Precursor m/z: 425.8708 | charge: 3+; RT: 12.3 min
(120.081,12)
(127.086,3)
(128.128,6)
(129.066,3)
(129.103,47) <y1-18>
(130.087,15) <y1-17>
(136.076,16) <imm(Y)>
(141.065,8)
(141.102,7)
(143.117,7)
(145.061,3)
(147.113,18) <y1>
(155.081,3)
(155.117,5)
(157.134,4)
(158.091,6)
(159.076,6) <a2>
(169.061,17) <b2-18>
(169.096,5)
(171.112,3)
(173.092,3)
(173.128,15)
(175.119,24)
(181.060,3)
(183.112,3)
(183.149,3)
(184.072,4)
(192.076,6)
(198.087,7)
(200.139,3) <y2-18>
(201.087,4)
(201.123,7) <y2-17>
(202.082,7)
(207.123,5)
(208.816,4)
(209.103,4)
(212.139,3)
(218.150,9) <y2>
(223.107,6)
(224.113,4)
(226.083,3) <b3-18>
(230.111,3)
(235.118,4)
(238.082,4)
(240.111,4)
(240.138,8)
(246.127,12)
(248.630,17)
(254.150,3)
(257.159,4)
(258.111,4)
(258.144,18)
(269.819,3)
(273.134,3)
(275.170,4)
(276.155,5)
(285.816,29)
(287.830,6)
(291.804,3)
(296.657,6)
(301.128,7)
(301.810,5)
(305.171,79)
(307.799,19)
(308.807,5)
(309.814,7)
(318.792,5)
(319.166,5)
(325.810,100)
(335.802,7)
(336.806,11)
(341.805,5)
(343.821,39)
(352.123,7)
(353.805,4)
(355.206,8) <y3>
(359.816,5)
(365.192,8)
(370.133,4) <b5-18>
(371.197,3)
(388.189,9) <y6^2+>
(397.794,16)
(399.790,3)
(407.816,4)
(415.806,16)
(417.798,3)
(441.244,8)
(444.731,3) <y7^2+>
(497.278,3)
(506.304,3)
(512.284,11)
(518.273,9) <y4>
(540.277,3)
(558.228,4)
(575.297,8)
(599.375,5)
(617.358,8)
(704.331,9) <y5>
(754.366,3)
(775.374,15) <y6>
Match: EGGGSLAE(cam)YHAK
Conf.: 0.65
Runners-up: EGGGSLAEYH(cam)AK (0.05); another sequence or form (0.30)
The fragments leave the site open.
Precursor neutral mass: 1274.591 Da

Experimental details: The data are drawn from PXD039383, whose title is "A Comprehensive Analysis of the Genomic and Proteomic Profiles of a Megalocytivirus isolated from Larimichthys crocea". The sample was taken from Megalocytivirus sp. Experimental condition: strain: FD201807; material: supernatant of virus-infected cells; genome: OQ475017. Digestion of the proteins employed trypsin. Instrument used: Q Exactive HF. Fragmentation used: HCD.